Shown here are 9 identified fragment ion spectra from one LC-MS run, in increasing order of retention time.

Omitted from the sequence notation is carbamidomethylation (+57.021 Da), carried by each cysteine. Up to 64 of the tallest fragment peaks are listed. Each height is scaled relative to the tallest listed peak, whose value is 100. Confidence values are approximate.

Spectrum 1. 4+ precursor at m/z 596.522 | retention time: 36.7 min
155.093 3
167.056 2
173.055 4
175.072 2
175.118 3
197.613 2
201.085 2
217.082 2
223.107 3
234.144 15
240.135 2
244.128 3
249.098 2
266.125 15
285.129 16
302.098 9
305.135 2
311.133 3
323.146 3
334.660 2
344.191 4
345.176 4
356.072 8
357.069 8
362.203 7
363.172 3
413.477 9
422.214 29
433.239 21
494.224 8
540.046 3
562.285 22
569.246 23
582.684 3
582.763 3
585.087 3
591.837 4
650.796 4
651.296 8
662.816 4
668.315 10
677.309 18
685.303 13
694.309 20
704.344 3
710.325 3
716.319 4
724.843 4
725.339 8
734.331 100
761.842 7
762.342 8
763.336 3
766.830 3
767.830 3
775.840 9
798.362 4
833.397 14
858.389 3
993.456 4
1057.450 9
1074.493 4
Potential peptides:
- HQGVM(ox)VGM(ox)GQKDSYVGDEAQSK, probability 0.99
Fragment matches: internal GD at 173.055; internal EA at 201.085; y2+ at 234.144; internal KD at 244.128; b2-NH3+ at 249.098; b2+ at 266.125; b5++ at 285.129; internal GDE at 302.098; b3-H2O+ at 305.135; b3+ at 323.146; b6++ at 334.660; y3-H2O+ at 344.191; y3-NH3+ at 345.176; y3+ at 362.203; b7++ at 363.172; b4+ at 422.214; y4+ at 433.239; internal KDSY at 494.224; y5+ at 562.285; b5+ at 569.246; b12++ at 650.796; b6-NH3+ at 651.296; b6+ at 668.315; y6+ at 677.309; b13-H2O++ at 685.303; b13++ at 694.309; y7-H2O+ at 716.319; b7+ at 725.339; y7+ at 734.331; b14-H2O++ at 766.830; b14++ at 775.840; y8+ at 833.397; y16++ at 858.389; b10-CH4SO+ at 993.456; b10+ at 1057.450

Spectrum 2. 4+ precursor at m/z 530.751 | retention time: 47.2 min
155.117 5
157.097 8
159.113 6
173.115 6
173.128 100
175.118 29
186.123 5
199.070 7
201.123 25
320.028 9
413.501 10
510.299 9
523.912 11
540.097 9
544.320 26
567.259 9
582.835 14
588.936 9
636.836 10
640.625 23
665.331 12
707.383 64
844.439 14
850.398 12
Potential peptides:
- SLGVDM(ox)DDKNNAHYAVQAR, probability 0.90
Fragment matches: internal GV at 157.097; a2+ at 173.128; y1+ at 175.118; b2+ at 201.123; y5+ at 544.320; y17+++ at 640.625; y6+ at 707.383; y7+ at 844.439

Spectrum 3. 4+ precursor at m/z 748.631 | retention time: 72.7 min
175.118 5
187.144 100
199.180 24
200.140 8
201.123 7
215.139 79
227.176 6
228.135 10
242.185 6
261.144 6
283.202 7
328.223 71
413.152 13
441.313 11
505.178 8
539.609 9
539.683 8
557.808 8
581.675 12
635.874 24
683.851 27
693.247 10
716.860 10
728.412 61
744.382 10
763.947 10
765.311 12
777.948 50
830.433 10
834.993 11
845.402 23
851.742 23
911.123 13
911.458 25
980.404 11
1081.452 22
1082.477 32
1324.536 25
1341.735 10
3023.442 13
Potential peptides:
- TLLIKTVETRDGQVINETSQHHDDLE, probability 0.90
Fragment matches: a2+ at 187.144; internal LL-CO at 199.180; internal QV-CO at 200.140; internal TV at 201.123; b2+ at 215.139; internal LL at 227.176; internal QV at 228.135; internal IK at 242.185; y2+ at 261.144; b3+ at 328.223; b4+ at 441.313; internal HHDD at 505.178; b11++ at 635.874; b13++ at 728.412; precursor-NH3++++ at 744.382; y6+ at 765.311; b14++ at 777.948; b24+++ at 911.123; b24+++ M+1 at 911.458; y8+ at 980.404; y9+ at 1081.452; y11+ at 1324.536

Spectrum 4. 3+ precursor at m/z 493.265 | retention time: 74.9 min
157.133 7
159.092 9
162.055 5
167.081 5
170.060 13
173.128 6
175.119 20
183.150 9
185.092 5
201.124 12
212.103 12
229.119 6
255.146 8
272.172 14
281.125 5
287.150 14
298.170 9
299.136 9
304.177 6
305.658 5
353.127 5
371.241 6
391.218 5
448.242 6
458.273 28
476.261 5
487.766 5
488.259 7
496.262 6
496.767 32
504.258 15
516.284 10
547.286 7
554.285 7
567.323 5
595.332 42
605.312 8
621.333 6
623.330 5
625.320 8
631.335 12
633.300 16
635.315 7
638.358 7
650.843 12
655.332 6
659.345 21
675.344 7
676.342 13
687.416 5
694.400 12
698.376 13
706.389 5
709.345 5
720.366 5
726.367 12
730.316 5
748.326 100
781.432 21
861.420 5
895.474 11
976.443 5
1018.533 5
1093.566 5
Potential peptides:
- DIRTPNGLAIDHR, probability 0.95
Fragment matches: y1+ at 175.119; a2+ at 201.124; b2+ at 229.119; y7++ at 391.218; y8++ at 448.242; y9-H2O++ at 487.766; y9-NH3++ at 488.259; y9++ at 496.767; y10++ at 547.286; y7+ at 781.432; y8+ at 895.474; y10+ at 1093.566

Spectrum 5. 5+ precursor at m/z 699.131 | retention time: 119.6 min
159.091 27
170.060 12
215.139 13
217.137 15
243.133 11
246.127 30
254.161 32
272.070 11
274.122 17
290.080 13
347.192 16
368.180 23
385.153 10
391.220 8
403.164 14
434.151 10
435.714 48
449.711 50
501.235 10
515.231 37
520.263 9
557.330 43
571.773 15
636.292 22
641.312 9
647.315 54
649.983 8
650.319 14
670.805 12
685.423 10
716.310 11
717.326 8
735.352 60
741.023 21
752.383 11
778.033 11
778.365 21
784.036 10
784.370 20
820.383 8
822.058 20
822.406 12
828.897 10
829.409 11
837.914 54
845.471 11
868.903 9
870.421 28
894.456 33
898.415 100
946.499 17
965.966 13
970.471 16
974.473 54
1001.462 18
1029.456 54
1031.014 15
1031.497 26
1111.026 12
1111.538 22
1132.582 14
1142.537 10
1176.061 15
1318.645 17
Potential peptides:
- RPHETGGYMLECLCLGNGKGEWTCKPIAEK, probability 0.99
Fragment matches: W immonium at 159.091; internal LE-CO at 215.139; internal LE at 243.133; internal CL-CO at 246.127; b2+ at 254.161; internal EC-H2O at 272.070; internal CL at 274.122; internal EC at 290.080; y3+ at 347.192; b7++ at 368.180; internal LEC-H2O at 385.153; b3+ at 391.220; internal LEC at 403.164; internal CLC at 434.151; b8++ at 449.711; b9++ at 515.231; b4+ at 520.263; y5+ at 557.330; b10++ at 571.773; b11++ at 636.292; y17+++ at 649.983; y17+++ M+1 at 650.319; y6+ at 685.423; b12++ at 716.310; b7+ at 735.352; y19+++ at 741.023; y13++ at 752.383; y20+++ at 784.036; y20+++ M+1 at 784.370; y15-NH3++ at 829.409; y15++ at 837.914; a8+ at 870.421; y16++ at 894.456; b8+ at 898.415; y8+ at 946.499; y17-NH3++ at 965.966; y17++ at 974.473; a9+ at 1001.462; b9+ at 1029.456; y18++ at 1031.014; y19++ at 1111.026; y9+ at 1132.582; b10+ at 1142.537; y11+ at 1318.645

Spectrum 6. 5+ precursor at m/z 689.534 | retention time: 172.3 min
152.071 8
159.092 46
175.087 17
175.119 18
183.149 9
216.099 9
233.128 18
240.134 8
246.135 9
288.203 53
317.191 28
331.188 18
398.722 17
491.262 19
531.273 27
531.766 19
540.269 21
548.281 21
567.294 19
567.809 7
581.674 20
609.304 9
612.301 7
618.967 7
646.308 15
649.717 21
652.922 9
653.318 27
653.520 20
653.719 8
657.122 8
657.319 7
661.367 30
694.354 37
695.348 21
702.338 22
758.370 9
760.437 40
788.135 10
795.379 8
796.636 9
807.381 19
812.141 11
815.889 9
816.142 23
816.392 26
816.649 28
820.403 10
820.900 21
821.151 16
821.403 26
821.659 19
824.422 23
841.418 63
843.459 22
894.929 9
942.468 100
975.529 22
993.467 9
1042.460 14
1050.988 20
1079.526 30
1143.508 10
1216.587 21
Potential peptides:
- YPIEHGIVTNWDDMEKIWHHTFYNELR, probability 0.90
Fragment matches: W immonium at 159.092; y1+ at 175.119; a2+ at 233.128; y2+ at 288.203; y8++ at 540.269; y5+ at 694.354; y6+ at 841.418; y7+ at 942.468; y8+ at 1079.526; y9+ at 1216.587

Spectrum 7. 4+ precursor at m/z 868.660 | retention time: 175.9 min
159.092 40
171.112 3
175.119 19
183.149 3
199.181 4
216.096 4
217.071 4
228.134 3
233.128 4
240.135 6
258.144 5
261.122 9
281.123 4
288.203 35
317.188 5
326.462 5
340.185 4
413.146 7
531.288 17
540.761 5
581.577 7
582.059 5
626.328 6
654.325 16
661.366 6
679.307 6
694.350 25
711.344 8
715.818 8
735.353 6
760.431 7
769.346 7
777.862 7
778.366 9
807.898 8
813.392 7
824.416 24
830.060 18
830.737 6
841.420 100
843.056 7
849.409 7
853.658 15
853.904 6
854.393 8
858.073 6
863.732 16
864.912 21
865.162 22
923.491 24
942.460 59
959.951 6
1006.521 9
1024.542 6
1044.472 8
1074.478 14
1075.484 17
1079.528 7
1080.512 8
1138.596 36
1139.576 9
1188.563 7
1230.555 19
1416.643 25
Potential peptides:
- YPIEHGVVTNWDDM(ox)EKIWYHTFYNELR, probability 0.90
Fragment matches: W immonium at 159.092; y1+ at 175.119; internal TN at 216.096; a2+ at 233.128; internal EK-H2O at 240.135; internal EK at 258.144; b2+ at 261.122; y2+ at 288.203; internal PIE at 340.185; y4+ at 531.288; y5+ at 694.350; y6+ at 841.420; y7+ at 942.460; y8+ at 1079.528; y22++ at 1416.643

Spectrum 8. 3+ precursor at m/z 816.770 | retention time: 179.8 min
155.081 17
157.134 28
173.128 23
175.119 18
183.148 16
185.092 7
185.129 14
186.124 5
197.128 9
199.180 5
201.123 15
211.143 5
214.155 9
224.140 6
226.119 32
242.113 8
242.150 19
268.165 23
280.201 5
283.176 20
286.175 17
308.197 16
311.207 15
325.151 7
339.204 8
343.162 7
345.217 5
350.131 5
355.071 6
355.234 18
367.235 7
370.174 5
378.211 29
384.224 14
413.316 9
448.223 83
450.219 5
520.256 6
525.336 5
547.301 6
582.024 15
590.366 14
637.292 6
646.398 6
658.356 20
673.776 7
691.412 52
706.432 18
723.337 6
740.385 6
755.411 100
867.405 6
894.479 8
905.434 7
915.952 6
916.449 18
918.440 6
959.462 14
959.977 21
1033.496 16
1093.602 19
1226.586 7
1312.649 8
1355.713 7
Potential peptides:
- QILLGPNTGLSGGM(ox)PGALPPLPGKM(ox), probability 0.90
Fragment matches: a2+ at 214.155; b2-H2O+ at 224.140; internal PGA at 226.119; b2+ at 242.150; internal LGP at 268.165; internal PGK at 283.176; internal LPP at 308.197; internal PGAL at 339.204; b3+ at 355.234; internal GPNT at 370.174; y7++ at 378.211; y4-CH4SO+ at 384.224; y4+ at 448.223; b5+ at 525.336; y11++ at 547.301; internal PPLPGK at 590.366; y6+ at 658.356; y7-CH4SO+ at 691.412; y7+ at 755.411; y19-NH3++ at 905.434; y11+ at 1093.602; b14+ at 1355.713

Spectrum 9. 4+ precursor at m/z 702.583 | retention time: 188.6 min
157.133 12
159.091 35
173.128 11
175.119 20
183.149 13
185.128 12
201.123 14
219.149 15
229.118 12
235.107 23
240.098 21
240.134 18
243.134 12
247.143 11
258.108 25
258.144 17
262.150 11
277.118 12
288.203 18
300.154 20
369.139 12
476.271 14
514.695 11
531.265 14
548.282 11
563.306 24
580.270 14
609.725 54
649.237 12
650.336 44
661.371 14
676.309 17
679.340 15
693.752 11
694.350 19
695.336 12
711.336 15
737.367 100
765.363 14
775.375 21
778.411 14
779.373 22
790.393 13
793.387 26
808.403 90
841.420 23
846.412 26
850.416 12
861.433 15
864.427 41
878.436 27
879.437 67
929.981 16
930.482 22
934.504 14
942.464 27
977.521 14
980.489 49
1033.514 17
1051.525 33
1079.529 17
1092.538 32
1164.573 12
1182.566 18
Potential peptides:
- EKLCYVALDFEQEMATAASSSSLEK, probability 0.99
Fragment matches: internal AL-CO at 157.133; internal SL-CO at 173.128; internal AL at 185.128; internal SL at 201.123; internal LD at 229.118; internal EQ-H2O at 240.098; b2-H2O+ at 240.134; internal LE at 243.134; internal EQ at 258.108; b2+ at 258.144; internal FE at 277.118; internal ALD at 300.154; y4+ at 476.271; b4+ at 531.265; y5+ at 563.306; y6+ at 650.336; b5-H2O+ at 676.309; y14-H2O++ at 711.336; y7+ at 737.367; b6-H2O+ at 775.375; y8-H2O+ at 790.393; b6+ at 793.387; y8+ at 808.403; b7-H2O+ at 846.412; y9-H2O+ at 861.433; b7+ at 864.427; y9+ at 879.437; y10+ at 980.489; y11-H2O+ at 1033.514; y11+ at 1051.525; b9+ at 1092.538; y12+ at 1182.566
Likely co-fragmented peptide: GMSLNLEPDNVGVVVFGNDK (3+, m/z 702.02): y5+ at 580.270; y6+ at 679.340; y7+ at 778.411; y9+ at 934.504

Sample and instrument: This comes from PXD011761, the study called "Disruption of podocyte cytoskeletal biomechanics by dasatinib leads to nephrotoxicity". Organism of origin: Mus musculus. Conditions of this sample: strain: conditionally immortalized mouse podocyte line; material: differentiated podocytes (cultured cells); treatment: dasatinib; dose: 2 µM; time: 1 h treatment; extract: phosphotyrosine immunoprecipitation, in-gel trypsin digest. Proteins were digested with trypsin. Instrument = Q Exactive.